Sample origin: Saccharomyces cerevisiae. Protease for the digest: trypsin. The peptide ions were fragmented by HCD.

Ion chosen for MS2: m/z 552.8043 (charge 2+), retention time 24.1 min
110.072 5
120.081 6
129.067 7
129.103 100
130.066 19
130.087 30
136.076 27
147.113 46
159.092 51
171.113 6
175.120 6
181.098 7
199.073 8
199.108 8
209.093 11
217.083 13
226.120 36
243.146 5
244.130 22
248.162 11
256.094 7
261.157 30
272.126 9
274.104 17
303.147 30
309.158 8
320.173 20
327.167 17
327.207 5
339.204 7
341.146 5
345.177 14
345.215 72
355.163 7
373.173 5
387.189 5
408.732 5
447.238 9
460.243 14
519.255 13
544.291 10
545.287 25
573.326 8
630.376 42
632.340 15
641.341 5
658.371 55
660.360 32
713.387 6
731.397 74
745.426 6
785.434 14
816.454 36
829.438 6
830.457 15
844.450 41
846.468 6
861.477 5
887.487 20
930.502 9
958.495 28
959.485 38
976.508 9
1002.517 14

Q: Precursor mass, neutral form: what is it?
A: The calculation (m/z − 1.00728) × 2 returns 1103.594 Da.

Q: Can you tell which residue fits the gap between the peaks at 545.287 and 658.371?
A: It works out to 113.084, which fits leucine or isoleucine (L/I) (residue mass 113.084).

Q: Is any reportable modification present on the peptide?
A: No, none.

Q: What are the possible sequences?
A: YRPQLWNK - 0.99

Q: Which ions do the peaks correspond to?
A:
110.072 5 unassigned
120.081 6 unassigned
129.067 7 unassigned
129.103 100 y1-H2O
130.066 19 unassigned
130.087 30 y1-NH3
136.076 27 Imm-Y
147.113 46 y1
159.092 51 Imm-W
171.113 6 unassigned
175.120 6 unassigned
181.098 7 unassigned
199.073 8 unassigned
199.108 8 unassigned
209.093 11 unassigned
217.083 13 unassigned
226.120 36 unassigned
243.146 5 y2-H2O
244.130 22 y2-NH3
248.162 11 unassigned
256.094 7 unassigned
261.157 30 y2
272.126 9 unassigned
274.104 17 unassigned
303.147 30 b2-NH3
309.158 8 unassigned
320.173 20 b2
327.167 17 unassigned
327.207 5 unassigned
339.204 7 int PQL
341.146 5 unassigned
345.177 14 unassigned
345.215 72 unassigned
355.163 7 unassigned
373.173 5 unassigned
387.189 5 unassigned
408.732 5 unassigned
447.238 9 y3
460.243 14 unassigned
519.255 13 unassigned
544.291 10 prec-NH3(2+)
545.287 25 b4
573.326 8 unassigned
630.376 42 a5
632.340 15 unassigned
641.341 5 b5-NH3
658.371 55 b5
660.360 32 unassigned
713.387 6 unassigned
731.397 74 unassigned
745.426 6 unassigned
785.434 14 y6
816.454 36 a6
829.438 6 unassigned
830.457 15 unassigned
844.450 41 b6
846.468 6 unassigned
861.477 5 unassigned
887.487 20 unassigned
930.502 9 a7
958.495 28 b7
959.485 38 unassigned
976.508 9 unassigned
1002.517 14 unassigned

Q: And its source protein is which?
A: Probable oxidoreductase AIM17 (AIM17, P23180), residues 142 to 149.